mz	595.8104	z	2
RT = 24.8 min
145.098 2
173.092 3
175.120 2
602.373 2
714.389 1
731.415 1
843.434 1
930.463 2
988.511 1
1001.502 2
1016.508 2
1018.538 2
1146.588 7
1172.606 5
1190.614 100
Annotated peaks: 1190.614 = precursor, 173.092 = b(2), 930.463 = y(8)-NH3, 175.120 = y(1), 1001.502 = y(9)-NH3, 1016.508 = b(10), 602.373 = y(5), 145.098 = a(2), 1018.538 = y(9), 988.511 = a(10), 731.415 = y(6), 714.389 = y(6)-NH3, 843.434 = y(7)-NH3
Peptide call: TAASEEARSLR
Match confidence: 90%
Also possible: none
Modified residues: none | Formula: C47H83N17O19 | Error: +1.0 ppm | Intensity explained: 92% | Source protein: cAMP-dependent protein kinase type I-alpha regulatory subunit (PRKAR1A, P10644) | Residues: 6-16 | Taxon: Homo sapiens | Neutral mass: 1189.606 Da | Order taken from the database: T1-A2, A3-E5, A7-L10

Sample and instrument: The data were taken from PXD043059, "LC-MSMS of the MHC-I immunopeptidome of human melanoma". Source species: Homo sapiens. Sample conditions: extract: MHC class I immunoprecipitated peptides. Take into account that no protease digestion was applied to these peptides. The instrument used was orbitrap.